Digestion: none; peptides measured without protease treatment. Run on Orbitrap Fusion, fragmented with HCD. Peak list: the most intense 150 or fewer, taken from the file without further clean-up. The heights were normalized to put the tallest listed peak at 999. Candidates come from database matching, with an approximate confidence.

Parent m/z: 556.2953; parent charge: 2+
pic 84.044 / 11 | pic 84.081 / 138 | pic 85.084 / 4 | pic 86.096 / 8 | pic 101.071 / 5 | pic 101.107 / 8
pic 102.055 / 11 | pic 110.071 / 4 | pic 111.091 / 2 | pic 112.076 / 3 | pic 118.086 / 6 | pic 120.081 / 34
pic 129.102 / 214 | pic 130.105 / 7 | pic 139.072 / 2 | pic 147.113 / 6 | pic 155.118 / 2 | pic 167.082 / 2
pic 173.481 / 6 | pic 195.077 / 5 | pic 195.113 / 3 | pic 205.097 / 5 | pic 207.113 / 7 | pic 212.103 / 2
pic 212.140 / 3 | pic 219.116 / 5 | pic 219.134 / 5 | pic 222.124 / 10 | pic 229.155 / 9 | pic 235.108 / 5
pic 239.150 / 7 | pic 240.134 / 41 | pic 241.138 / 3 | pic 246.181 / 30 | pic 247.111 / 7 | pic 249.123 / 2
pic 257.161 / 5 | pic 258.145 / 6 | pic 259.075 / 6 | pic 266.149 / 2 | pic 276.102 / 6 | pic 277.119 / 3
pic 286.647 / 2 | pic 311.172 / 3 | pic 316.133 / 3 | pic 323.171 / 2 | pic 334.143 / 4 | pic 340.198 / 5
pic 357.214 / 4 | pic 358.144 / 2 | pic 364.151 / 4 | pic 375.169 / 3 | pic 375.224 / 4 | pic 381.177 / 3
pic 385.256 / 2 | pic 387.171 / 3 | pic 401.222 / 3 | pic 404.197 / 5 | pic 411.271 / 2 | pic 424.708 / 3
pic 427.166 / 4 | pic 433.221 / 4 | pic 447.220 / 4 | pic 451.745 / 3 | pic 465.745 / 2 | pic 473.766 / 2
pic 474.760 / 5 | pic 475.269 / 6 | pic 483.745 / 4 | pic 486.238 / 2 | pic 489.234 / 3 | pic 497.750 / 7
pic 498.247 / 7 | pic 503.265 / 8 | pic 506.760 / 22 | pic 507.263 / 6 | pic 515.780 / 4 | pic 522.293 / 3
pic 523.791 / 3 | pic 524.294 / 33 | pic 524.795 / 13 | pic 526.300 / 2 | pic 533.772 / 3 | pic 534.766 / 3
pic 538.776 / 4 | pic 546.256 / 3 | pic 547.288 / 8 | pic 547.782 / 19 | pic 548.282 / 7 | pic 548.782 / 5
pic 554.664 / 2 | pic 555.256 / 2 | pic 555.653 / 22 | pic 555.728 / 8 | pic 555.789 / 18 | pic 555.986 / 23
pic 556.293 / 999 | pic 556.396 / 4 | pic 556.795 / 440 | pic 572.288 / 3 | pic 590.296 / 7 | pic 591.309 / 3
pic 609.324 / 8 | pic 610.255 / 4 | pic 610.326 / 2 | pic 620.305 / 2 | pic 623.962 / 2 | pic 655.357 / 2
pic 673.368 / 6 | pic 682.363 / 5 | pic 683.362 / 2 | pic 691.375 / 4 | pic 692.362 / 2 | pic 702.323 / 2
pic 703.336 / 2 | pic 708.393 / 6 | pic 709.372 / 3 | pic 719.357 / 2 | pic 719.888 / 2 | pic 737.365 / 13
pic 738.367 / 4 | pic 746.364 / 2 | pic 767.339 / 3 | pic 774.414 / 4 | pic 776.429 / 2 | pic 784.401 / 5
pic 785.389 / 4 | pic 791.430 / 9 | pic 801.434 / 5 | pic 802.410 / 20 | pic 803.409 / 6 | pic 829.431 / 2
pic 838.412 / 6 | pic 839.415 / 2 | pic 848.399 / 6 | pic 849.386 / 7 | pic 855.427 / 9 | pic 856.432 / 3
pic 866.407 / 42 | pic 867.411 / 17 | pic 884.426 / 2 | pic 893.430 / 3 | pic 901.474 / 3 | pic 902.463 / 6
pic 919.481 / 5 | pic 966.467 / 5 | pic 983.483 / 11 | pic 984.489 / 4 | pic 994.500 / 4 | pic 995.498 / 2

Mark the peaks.
y1+ +V 118.09, y2+ +K 246.18, y3+ +E 375.22, y4+ +F 522.29, y5+ +S 609.32, y6+ +V 708.39, y7+ +M(+15.99) 855.43, y8+ +Q 983.48, b2+ +KQ 257.16, b3+ +M(+15.99) 404.20, b4+ +V 503.27, b5+ +S 590.30, b6+ +F 737.37, b7+ +E 866.41, b8+ +K 994.50, b8++ 497.75, y2-NH3+ 229.16, y3-H2O+ 357.21, y5-H2O+ 591.31, y7-CH4SO+ 791.43, y8-NH3+ 966.47, b2-H2O+ 239.15, b2-NH3+ 240.13, b3-CH4SO+ 340.20, b3-NH3+ 387.17, b4-NH3+ 486.24, b5-CH4SO+ 526.30, b5-H2O+ 572.29, b5-H2O++ 286.65, b6-CH4SO+ 673.37, b6-H2O+ 719.36, b7-CH4SO+ 802.41, b7-H2O+ 848.40, b7-NH3+ 849.39, a1+ 101.11, a4+ 475.27, a6+ 709.37, a7+ 838.41, prec-CH4SO++ 524.29, prec-H2O++ 547.29, prec-NH3++ 547.78, prec++ 556.29, internal M(+15.99)VS-H2O 316.13, internal M(+15.99)VS 334.14, internal SFE 364.15, internal QM(+15.99)V 375.17, imm. E-H2O 84.04, imm. K-NH3 84.08, imm. Q 101.07, imm. E 102.06, imm. F 120.08, imm. K-NH3 isotope 85.08, b2-NH3+ isotope 241.14, b8++ isotope 498.25, prec-CH4SO++ isotope 524.80, prec-NH3++ isotope 548.28, prec-NH3++ 2nd isotope 548.78, prec++ isotope 556.80, y5+ isotope 610.33, b6+ isotope 738.37, b7-CH4SO+ isotope 803.41, a7+ isotope 839.42, y7+ isotope 856.43, b7+ isotope 867.41, y8+ isotope 984.49, b8+ isotope 995.50

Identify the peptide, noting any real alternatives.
{"KQM(+15.99)VSFEKV": 0.99}

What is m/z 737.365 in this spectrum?
m/z 737.365 is labelled b6+, which refers to the first 6 residues (KQMVSF), charge 1+.

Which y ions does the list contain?
y1, y2, y3, y4, y5, y6, y7 and y8.

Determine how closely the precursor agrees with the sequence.
The calculated m/z comes out at 556.2944, for an error of +1.5 ppm.

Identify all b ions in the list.
b2, b3, b4, b5, b6, b7 and b8.